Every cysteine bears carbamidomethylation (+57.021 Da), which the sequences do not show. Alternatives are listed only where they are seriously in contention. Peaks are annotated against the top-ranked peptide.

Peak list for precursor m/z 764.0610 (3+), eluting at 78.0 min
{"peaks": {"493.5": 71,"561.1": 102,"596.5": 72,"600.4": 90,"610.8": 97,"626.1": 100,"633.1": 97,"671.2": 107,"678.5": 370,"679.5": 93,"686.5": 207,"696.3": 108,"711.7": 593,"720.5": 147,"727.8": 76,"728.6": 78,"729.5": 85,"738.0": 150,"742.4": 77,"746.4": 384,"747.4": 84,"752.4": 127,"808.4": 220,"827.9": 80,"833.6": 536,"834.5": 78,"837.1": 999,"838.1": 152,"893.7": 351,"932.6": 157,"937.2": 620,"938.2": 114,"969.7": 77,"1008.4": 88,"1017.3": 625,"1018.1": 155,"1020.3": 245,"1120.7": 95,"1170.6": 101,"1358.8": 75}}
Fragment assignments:
493.5	y5
561.1	y11 2+
600.4	b6-H2O or b18 3+
610.8	y12 2+
678.5	y20 3+
686.5	y7
696.3	y14 2+
711.7	y21 3+
720.5	b15-H2O 2+
729.5	b15 2+
808.4	y16 2+
827.9	y17-H2O 2+
833.6	y8
834.5	y8 isotope
837.1	y17 2+
893.7	y18 2+
932.6	y9
937.2	y19 2+
1017.3	y20 2+
1120.7	y11
1170.6	b12
1358.8	b14
Sequence: GTVCSLGSHDGVGMVFGK(+8)PIAGK(+8), 99%
Mods: a heavy SILAC label on K18 and a heavy SILAC label on K23; Formula: C86[13C]12H160N24[15N]4O30S2; Calculated mass: 2289.1581 Da; Error: +1.4 ppm; Cleavages seen: 13 of 22; Taxon: Staphylococcus aureus

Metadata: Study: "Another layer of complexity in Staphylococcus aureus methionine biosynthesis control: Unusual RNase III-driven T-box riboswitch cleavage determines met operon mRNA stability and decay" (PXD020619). The material is from Staphylococcus aureus subsp. aureus str. Newman. The sample was digested using trypsin. The spectra were recorded with CID fragmentation. Fragment masses are of low resolution, good to about 0.5 m/z.